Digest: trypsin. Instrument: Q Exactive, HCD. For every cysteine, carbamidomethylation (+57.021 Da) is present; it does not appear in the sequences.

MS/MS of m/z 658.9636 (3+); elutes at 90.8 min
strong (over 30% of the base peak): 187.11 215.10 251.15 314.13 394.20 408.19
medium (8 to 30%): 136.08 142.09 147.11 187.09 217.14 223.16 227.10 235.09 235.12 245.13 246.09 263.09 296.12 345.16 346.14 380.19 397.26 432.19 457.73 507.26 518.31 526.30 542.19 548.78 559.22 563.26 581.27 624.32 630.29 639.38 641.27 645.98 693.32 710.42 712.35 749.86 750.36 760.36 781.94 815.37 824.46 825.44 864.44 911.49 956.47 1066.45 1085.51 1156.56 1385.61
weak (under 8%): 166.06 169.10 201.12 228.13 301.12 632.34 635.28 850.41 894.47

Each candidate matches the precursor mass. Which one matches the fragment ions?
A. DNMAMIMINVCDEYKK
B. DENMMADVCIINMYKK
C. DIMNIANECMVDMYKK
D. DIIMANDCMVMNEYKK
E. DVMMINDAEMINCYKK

DVMMINDAEMINCYKK, labeled E.

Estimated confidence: 0.99
Fragment matches:
  147.11 y1
  712.35 y5
  825.44 y6
  956.47 y7
  1085.51 y8
  1156.56 y9
  1385.61 y11
  693.32 y11^2
  749.86 y12^2
  815.37 y13^2
  215.10 b2
  346.14 b3
  581.27 y4-NH3
  187.11 a2
  301.12 internal NDA
  136.08 Y immonium
  750.36 y12^2 iso1